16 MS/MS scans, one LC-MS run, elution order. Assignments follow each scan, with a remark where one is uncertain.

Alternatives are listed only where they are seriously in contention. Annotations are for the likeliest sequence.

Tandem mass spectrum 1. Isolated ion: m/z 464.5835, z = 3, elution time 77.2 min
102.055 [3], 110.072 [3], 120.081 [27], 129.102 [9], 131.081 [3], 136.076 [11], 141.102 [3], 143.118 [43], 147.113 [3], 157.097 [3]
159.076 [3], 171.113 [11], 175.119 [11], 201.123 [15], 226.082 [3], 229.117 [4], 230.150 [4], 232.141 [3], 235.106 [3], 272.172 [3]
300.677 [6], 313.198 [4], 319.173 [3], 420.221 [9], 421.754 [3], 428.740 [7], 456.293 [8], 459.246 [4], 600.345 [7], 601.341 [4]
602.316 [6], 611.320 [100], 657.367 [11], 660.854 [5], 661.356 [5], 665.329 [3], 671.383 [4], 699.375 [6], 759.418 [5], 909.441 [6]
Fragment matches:
175.119,y1
232.141,y2
319.173,y3
420.221,y4
909.441,y9
611.320,y12(2+)
660.854,y13(2+)
171.113,b2
602.316,y12-18(2+)
143.118,a2
129.102,int(VG-28)
131.081,int(SA-28)
157.097,int(VG)
159.076,int(SA)
235.106,int(SF)
313.198,int(GVR)
120.081,Imm-F
661.356,y13(2+) isotope
Peptide call: AVGVRPSASFTSGR (near certain)

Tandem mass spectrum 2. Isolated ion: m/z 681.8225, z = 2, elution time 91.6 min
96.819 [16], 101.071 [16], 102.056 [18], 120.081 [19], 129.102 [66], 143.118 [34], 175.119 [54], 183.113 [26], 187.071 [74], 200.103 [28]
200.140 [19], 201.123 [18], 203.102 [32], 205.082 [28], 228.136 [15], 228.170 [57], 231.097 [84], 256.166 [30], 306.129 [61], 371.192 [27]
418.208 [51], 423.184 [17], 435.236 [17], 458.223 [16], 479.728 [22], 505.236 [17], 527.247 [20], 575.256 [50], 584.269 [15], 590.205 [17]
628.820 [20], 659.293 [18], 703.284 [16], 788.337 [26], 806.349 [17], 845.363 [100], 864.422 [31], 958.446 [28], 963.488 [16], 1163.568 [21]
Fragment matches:
205.082,y2
306.129,y3
256.166,b2
371.192,b3
458.223,b4
659.293,b7
788.337,b8
845.363,b9
958.446,b10
187.071,y2-18
527.247,b5-18
584.269,b6-18
129.102,a1
228.170,a2
183.113,int(VT-18)
201.123,int(VT)
203.102,int(TE-28)
231.097,int(TE)
102.056,Imm-E
Peptide call: (cam)-VVDSSGGEGIVTEG (likely)

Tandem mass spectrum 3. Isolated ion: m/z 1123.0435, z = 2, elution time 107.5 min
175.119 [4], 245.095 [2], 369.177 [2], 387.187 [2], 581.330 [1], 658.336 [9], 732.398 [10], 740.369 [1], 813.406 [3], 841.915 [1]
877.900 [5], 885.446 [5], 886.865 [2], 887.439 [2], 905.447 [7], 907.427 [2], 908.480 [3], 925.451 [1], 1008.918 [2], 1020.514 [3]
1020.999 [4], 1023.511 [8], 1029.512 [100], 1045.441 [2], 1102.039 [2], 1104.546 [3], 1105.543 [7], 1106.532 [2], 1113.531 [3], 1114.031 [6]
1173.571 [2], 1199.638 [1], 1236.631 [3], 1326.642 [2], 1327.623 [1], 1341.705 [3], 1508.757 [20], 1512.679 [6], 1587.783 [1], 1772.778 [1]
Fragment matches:
175.119,y1
732.398,y7
1199.638,y11
1029.512,y18(2+)
1045.441,b9
1512.679,b13
1020.514,y18-18(2+)
1020.999,y18-17(2+)
1113.531,precursor-18(2+)
1114.031,precursor-17(2+)
Peptide call: ADPYGFQHEVRPDNSSVVAR as its M+1 isotope (toss-up)

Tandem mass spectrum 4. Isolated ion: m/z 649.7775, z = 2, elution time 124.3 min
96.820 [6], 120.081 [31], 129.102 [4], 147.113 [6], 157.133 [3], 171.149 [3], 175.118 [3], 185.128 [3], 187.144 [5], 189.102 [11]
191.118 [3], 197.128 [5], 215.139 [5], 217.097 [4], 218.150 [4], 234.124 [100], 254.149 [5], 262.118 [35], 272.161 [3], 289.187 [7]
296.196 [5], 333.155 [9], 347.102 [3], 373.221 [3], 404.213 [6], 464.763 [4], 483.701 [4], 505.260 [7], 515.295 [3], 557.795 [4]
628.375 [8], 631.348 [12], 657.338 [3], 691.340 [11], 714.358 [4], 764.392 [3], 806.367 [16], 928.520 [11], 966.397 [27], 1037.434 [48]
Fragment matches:
147.113,y1
218.150,y2
289.187,y3
404.213,y4
505.260,y5
691.340,y6
806.367,y7
966.397,y8
483.701,y8(2+)
1037.434,y9
262.118,b2
333.155,b3
129.102,y1-18
272.161,y3-17
234.124,a2
347.102,int(AC(cam)D)
120.081,Imm-F
Peptide call: (cam)-GFAC(cam)DWTDAAK (likely)

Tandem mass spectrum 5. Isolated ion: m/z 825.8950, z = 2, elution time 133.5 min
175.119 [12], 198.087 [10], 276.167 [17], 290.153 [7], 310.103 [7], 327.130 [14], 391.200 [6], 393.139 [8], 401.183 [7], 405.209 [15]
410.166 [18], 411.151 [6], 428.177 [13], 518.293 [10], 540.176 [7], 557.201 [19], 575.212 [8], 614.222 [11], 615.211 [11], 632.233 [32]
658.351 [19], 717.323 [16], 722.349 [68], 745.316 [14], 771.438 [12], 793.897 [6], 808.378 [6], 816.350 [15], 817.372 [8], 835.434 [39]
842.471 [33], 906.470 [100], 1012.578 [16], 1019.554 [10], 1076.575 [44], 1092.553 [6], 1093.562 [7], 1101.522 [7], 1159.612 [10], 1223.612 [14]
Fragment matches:
175.119,y1
276.167,y2
405.209,y3
518.293,y4
722.349,y6
835.434,y7
906.470,y8
1019.554,y9
1076.575,y10
575.212,b5
632.233,b6
745.316,b7
816.350,b8
658.351,y6-64
771.438,y7-64
842.471,y8-64
1012.578,y10-64
557.201,b5-18
614.222,b6-18
615.211,b6-17
717.323,a7
793.897,precursor-64(2+)
Peptide call: (fo)-ANETMGIALGM(ox)IETR (toss-up); else ANET(fo)MGIALGM(ox)IETR (long shot)
Localization is not certain.

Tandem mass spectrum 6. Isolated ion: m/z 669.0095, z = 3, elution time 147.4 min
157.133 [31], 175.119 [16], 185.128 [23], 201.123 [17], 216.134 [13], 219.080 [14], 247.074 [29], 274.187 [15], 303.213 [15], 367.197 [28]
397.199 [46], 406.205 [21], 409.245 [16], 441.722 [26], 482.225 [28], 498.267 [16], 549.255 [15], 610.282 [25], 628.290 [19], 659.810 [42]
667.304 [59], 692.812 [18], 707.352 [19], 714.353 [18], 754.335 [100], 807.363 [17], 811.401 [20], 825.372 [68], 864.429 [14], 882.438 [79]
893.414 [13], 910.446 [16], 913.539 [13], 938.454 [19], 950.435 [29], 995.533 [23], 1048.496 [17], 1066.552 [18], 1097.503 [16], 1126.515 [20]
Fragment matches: nothing assigned
Peptide call: no confident match

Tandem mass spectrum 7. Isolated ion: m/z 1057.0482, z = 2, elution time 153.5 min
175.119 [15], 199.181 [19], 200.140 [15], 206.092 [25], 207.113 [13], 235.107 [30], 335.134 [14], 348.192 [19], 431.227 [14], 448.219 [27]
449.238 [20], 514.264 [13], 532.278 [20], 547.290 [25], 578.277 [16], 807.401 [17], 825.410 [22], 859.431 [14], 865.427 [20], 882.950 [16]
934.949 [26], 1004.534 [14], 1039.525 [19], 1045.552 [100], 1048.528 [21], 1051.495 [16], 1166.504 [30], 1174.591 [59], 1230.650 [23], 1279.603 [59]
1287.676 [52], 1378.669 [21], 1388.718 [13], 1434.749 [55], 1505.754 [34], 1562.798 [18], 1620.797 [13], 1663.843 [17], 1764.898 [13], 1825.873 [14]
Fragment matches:
1045.552,y9
1174.591,y10
1287.676,y11
1434.749,y12
1562.798,y13
1663.843,y14
1764.898,y15
882.950,y15(2+)
235.107,b2
348.192,b3
449.238,b4
825.410,b7
431.227,b4-18
532.278,b5-18
807.401,b7-18
207.113,a2
Peptide call: SFITTQFIEPSQESEIKK as its M+1 isotope (very likely)

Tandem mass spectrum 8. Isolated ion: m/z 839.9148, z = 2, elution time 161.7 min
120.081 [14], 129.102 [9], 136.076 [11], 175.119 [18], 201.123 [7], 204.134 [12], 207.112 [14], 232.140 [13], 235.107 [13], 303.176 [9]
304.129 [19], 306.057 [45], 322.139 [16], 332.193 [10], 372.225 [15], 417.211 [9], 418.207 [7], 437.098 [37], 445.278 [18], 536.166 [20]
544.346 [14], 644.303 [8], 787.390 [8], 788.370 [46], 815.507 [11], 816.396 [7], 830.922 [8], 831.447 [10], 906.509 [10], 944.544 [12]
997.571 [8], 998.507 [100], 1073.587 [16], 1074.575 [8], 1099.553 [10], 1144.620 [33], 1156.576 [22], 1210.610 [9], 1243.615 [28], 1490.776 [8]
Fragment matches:
175.119,y1
303.176,y2
788.370,y6
998.507,y8
1099.553,y9
1156.576,y10
1243.615,y11
235.107,b2
322.139,b3
787.390,y14-17(2+)
304.129,b3-18
417.211,b4-18
207.112,a2
201.123,int(SL)
120.081,Imm-F
Peptide call: SFSLSGTPLPC(cam)VEQR as its M+1 isotope (near certain)

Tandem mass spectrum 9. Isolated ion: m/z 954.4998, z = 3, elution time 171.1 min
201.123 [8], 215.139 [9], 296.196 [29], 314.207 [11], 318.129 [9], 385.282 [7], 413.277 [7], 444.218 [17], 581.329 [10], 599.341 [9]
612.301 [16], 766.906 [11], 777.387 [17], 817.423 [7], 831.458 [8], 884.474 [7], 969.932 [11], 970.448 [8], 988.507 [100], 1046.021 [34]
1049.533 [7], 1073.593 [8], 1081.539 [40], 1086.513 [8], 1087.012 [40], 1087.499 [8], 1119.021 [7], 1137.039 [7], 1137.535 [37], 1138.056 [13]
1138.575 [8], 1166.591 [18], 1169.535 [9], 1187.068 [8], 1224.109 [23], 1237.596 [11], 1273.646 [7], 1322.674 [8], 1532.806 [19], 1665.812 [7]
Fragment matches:
777.387,y7
1049.533,y10
1322.674,y13
1532.806,y15
766.906,y15(2+)
817.423,y16(2+)
988.507,y20(2+)
1046.021,y21(2+)
1081.539,y22(2+)
1166.591,y24(2+)
1224.109,y25(2+)
1273.646,y26(2+)
201.123,b2
314.207,b3
413.277,b4
884.474,b9
296.196,b3-18
385.282,a4
215.139,int(TL)
Peptide call: VTLVDGLADPTGSTPLTTASGKPFEAGTR as its M+2 isotope (very likely)

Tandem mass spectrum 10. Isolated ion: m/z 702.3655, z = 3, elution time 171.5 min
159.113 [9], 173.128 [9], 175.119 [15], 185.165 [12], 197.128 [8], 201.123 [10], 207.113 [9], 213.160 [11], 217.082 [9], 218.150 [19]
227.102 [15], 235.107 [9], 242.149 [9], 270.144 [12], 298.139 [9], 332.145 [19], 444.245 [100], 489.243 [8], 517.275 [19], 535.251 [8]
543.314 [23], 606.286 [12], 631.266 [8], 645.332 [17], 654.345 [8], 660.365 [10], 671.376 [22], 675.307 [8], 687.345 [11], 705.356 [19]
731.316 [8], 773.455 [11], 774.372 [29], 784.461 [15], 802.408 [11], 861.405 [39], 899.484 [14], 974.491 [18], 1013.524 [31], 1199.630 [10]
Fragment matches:
218.150,y2
444.245,y4
543.314,y5
671.376,y6
784.461,y7
899.484,y8
1013.524,y9
1199.630,y11
235.107,b2
535.251,b5
606.286,b6
705.356,b7
201.123,y2-17
654.345,y6-17
687.345,b7-18
774.372,b8-18
974.491,b10-18
207.113,a2
197.128,int(VP)
227.102,int(PE)
242.149,int(LQ)
298.139,int(PEA)
Peptide call: YATQAAVSISVNDLQVPEAK as its M+1 isotope (very likely)

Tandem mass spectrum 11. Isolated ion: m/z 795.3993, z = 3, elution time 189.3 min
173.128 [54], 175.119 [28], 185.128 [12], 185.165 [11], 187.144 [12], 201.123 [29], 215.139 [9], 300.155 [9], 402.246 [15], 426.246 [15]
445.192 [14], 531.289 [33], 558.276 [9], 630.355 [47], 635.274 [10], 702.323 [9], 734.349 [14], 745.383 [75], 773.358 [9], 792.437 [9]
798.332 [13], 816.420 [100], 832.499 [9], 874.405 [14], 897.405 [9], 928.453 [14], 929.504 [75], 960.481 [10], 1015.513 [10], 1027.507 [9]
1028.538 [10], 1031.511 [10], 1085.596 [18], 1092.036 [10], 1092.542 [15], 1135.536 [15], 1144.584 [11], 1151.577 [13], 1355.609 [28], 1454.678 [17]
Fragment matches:
175.119,y1
402.246,y3
531.289,y4
630.355,y5
745.383,y6
816.420,y7
929.504,y8
1085.596,y10
1027.507,y18(2+)
1092.036,y19(2+)
201.123,b2
445.192,b4
558.276,b5
1355.609,b12
1454.678,b13
173.128,a2
185.128,int(LA)
300.155,int(LAD)
1092.542,y19(2+) isotope
Peptide call: SIEDIYKGNDYGVLADVELNR as its M+1 isotope (near certain)

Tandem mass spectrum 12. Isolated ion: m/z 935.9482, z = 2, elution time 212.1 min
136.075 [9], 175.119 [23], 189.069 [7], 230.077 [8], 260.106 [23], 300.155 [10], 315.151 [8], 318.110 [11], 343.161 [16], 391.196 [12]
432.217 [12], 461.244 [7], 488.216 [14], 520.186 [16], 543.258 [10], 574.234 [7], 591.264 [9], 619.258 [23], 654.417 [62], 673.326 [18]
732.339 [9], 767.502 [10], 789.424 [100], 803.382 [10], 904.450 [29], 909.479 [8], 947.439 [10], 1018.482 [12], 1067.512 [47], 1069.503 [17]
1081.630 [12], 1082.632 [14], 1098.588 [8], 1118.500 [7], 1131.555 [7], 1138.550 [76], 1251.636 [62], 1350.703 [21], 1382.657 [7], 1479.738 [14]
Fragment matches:
175.119,y1
432.217,y4
789.424,y7
904.450,y8
1067.512,y9
1138.550,y10
1251.636,y11
1350.703,y12
1479.738,y13
260.106,b3
520.186,b5
619.258,b6
732.339,b7
803.382,b8
591.264,a6
189.069,int(MG)
318.110,int(GME)
136.075,Imm-Y
Peptide call: AMGMEVIAYDPFIAADR as its M+1 isotope (near certain)

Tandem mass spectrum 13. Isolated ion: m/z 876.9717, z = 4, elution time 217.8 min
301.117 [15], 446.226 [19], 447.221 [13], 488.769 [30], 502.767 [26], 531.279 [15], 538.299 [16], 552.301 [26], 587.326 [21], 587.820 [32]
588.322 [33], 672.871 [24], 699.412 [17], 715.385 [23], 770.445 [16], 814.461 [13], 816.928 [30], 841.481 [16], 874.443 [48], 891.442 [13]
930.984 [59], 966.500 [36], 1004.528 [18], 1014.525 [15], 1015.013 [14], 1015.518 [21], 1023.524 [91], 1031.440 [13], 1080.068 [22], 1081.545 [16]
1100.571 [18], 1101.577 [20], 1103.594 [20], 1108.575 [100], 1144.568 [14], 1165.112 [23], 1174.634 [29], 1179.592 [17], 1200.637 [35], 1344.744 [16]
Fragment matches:
816.928,y13(2+)
874.443,y14(2+)
930.984,y15(2+)
966.500,y16(2+)
1023.524,y17(2+)
1080.068,y18(2+)
1108.575,y19(2+)
1165.112,y20(2+)
1200.637,y21(2+)
891.442,b8
446.226,b8(2+)
1004.528,b9
502.767,b9(2+)
1103.594,b10
552.301,b10(2+)
1174.634,b11
587.820,b11(2+)
1344.744,b13
672.871,b13(2+)
715.385,y11-18(2+)
1014.525,y17-18(2+)
1015.013,y17-17(2+)
588.322,b11(2+) isotope
1015.518,y17-17(2+) isotope
Peptide call: LAQQGQHQIVALGINALDANRPLPEELQYFR as its M+2 isotope (very likely)

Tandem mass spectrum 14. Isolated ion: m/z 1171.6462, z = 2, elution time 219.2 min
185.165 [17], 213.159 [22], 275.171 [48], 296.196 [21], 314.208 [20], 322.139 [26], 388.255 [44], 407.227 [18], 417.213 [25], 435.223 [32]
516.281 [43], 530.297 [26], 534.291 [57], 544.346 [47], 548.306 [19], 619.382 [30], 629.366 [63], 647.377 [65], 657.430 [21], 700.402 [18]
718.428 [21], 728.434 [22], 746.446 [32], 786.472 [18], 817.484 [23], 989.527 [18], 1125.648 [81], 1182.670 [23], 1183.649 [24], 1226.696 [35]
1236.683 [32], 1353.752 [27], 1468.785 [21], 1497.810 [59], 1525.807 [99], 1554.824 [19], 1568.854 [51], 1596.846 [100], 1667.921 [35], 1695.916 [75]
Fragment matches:
275.171,y3
388.255,y4
544.346,y6
657.430,y7
786.472,y8
1125.648,y11
1353.752,y13
1468.785,y14
1525.807,y15
1596.846,y16
1695.916,y17
213.159,b2
314.208,b3
534.291,b5
647.377,b6
746.446,b7
817.484,b8
989.527,b10
1236.683,y12-18
296.196,b3-18
516.281,b5-18
629.366,b6-18
728.434,b7-18
185.165,a2
619.382,a6
322.139,int(TYG)
435.223,int(TYGI)
Peptide call: LVTYGIVAGDVT(fo)PIEEIGVIGAK (toss-up)

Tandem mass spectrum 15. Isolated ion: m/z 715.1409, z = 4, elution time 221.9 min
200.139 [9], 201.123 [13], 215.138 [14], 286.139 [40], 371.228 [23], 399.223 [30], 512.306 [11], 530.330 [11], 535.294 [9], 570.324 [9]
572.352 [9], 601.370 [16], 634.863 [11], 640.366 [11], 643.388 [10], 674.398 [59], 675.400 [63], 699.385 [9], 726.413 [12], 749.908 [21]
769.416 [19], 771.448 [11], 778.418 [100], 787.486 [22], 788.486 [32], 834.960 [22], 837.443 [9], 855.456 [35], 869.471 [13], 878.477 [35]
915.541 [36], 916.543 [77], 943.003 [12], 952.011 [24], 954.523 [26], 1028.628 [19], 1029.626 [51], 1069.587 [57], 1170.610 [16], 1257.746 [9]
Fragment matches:
530.330,y6
601.370,y7
1069.587,y11
535.294,y11(2+)
634.863,y13(2+)
699.385,y14(2+)
749.908,y15(2+)
778.418,y16(2+)
834.960,y17(2+)
878.477,y18(2+)
952.011,y19(2+)
215.138,b2
570.324,b6
726.413,b8
855.456,b9
954.523,b10
943.003,b19(2+)
200.139,y2-18
201.123,y2-17
371.228,y4-17
769.416,y16-18(2+)
869.471,y18-18(2+)
837.443,b9-18
1170.610,b12-18
286.139,int(GVE)
399.223,int(IGVE)
Peptide call: TLGGQIGVEVFSLGTEAKPEEIAAAGLAK as its M+1 isotope (near certain)

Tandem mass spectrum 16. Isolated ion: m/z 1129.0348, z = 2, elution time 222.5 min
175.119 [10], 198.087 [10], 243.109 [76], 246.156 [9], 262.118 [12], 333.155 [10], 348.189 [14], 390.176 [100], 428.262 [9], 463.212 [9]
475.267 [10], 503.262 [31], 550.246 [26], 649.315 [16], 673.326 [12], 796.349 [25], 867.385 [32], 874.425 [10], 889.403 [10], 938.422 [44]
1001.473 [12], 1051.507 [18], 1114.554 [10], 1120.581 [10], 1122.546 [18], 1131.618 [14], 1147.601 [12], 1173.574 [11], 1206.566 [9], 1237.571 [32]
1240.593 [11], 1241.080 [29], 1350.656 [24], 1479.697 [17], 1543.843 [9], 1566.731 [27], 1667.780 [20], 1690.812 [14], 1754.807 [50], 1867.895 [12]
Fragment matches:
348.189,y3
463.212,y4
550.246,y5
649.315,y6
796.349,y7
867.385,y8
938.422,y9
1051.507,y10
1122.546,y11
1237.571,y12
1350.656,y13
1479.697,y14
1566.731,y15
1667.780,y16
1754.807,y17
1867.895,y18
243.109,b2
390.176,b3
503.262,b4
1206.566,b11
874.425,y9-64
1173.574,y12-64
673.326,b6-18
889.403,b8-18
1690.812,b16-17
475.267,a4
Peptide call: (cam)-GQFISTSEIDALAAM(ox)VSDSNK (likely)

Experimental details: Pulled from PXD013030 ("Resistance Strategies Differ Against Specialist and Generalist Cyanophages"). Conditions of this sample: organism: Synechococcus; treatment: uninfected. Protein digestion was performed with trypsin. Fragmentation: HCD; instrument: Q Exactive.